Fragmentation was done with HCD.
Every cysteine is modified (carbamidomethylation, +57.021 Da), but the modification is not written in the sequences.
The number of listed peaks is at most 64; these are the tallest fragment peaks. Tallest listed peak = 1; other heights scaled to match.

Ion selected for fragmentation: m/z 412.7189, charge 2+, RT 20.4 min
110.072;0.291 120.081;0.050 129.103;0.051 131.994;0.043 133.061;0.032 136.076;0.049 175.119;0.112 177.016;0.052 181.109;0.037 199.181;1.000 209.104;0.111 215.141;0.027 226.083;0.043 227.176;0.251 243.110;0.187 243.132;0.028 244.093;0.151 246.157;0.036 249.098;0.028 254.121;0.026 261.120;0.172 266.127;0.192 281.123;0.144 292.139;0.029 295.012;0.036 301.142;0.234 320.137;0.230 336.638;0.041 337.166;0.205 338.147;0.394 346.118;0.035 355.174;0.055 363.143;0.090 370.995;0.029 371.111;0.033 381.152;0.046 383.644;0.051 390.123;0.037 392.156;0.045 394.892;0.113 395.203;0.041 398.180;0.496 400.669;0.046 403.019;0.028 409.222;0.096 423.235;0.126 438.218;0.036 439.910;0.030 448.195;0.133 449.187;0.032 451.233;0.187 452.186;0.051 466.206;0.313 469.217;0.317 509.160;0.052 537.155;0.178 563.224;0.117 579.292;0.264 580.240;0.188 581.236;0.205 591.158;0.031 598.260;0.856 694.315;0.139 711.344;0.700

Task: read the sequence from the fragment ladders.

Neutral precursor mass: 823.423 Da, from m/z 412.7189 at charge 2+.

y ladder, starting at 19.018 for water plus a proton, read from the C-terminus:
y1 133.061: +114.043 = N
y2 261.120: +128.059 = Q
y3 398.180: +137.060 = H
y4 469.217: +71.037 = A
y5 598.260: +129.043 = E
y6 711.344: +113.084 = L/I
Subtracting the last y ion from MH+: 113.09 = L/I

The peptide matched here is ILEAHQN; its mass is calculated as 823.419 Da. Telling L from I takes more than these masses.

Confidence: confident, 99%
Peak assignments: 110.072: imm(H); 133.061: y1+; 181.109: internal-AH-CO; 199.181: a2+; 209.104: internal-AH; 227.176: b2+; 243.110: y2-H2O+; 244.093: y2-NH3+; 261.120: y2+; 266.127: internal-HQ; 320.137: internal-EAH-H2O; 337.166: internal-AHQ; 338.147: internal-EAH; 381.152: y3-NH3+; 398.180: y3+; 451.233: internal-LEAH; 452.186: y4-NH3+; 466.206: internal-EAHQ; 469.217: y4+; 581.236: y5-NH3+; 598.260: y5+; 694.315: y6-NH3+; 711.344: y6+